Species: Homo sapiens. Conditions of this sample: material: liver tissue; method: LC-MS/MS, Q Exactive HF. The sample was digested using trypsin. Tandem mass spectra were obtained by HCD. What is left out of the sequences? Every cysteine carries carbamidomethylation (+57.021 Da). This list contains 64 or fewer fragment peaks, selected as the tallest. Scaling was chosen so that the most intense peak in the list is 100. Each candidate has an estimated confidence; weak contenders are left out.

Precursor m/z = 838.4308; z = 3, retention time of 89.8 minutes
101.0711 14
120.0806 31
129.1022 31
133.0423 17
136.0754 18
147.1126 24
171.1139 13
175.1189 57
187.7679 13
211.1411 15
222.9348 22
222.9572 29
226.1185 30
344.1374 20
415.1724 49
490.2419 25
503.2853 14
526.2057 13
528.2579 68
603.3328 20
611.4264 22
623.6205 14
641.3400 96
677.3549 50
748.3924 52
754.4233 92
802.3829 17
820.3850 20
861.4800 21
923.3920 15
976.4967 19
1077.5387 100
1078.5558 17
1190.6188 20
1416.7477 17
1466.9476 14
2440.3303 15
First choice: (+43.01)-YHALLIPSCPGALTDLASSGSLAR (99%)
Molecular formula: C109H177N31O35S
Calculated monoisotopic mass: 2512.2744 Da
Precursor mass error: -1.5 ppm
Bond coverage: 13 of 23
From protein: Glutamine amidotransferase-like class 1 domain-containing protein 1 (GATD1, Q8NB37)
Taxon: Homo sapiens
Precursor neutral mass: 2512.271 Da
Stretches of unproven order: Y1-H2, P7-A12, G20-A23
Peaks accounted for: {"immonium C(cam)": 133.0423, "immonium Y": 136.0754, "y(1)": 175.1189, "internal PGA": 226.1185, "b(2)": 344.1374, "b(3)": 415.1724, "y(5)": 503.2853, "b(4)": 528.2579, "b(5)": 641.3400, "y(7)": 677.3549, "y(8)": 748.3924, "b(6)": 754.4233, "y(9)": 861.4800, "y(10)": 976.4967, "y(11)": 1077.5387, "y(12)": 1190.6188}